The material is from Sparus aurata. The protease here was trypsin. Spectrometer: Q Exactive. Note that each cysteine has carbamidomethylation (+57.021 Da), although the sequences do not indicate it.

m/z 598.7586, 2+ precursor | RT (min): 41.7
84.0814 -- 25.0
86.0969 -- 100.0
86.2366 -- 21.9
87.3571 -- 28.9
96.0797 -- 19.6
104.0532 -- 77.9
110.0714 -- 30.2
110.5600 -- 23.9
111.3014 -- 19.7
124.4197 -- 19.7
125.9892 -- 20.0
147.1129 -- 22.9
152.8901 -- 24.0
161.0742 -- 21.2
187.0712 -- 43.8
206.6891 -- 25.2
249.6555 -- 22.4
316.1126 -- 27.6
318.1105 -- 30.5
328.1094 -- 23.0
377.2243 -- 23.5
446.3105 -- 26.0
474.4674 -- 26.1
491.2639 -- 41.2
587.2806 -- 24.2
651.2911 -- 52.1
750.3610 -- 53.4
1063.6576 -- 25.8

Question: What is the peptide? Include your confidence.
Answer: MGEEVCACIK 0.99

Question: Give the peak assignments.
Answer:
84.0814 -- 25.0 [K-NH3 immonium]
86.0969 -- 100.0 [L/I immonium]
86.2366 -- 21.9 [?]
87.3571 -- 28.9 [?]
96.0797 -- 19.6 [?]
104.0532 -- 77.9 [M immonium]
110.0714 -- 30.2 [?]
110.5600 -- 23.9 [?]
111.3014 -- 19.7 [?]
124.4197 -- 19.7 [?]
125.9892 -- 20.0 [?]
147.1129 -- 22.9 [y1+]
152.8901 -- 24.0 [?]
161.0742 -- 21.2 [a2+]
187.0712 -- 43.8 [int(GE)]
206.6891 -- 25.2 [?]
249.6555 -- 22.4 [?]
316.1126 -- 27.6 [int(GEE)]
318.1105 -- 30.5 [b3+]
328.1094 -- 23.0 [?]
377.2243 -- 23.5 [?]
446.3105 -- 26.0 [?]
474.4674 -- 26.1 [?]
491.2639 -- 41.2 [y4+]
587.2806 -- 24.2 [?]
651.2911 -- 52.1 [y5+]
750.3610 -- 53.4 [y6+]
1063.6576 -- 25.8 [?]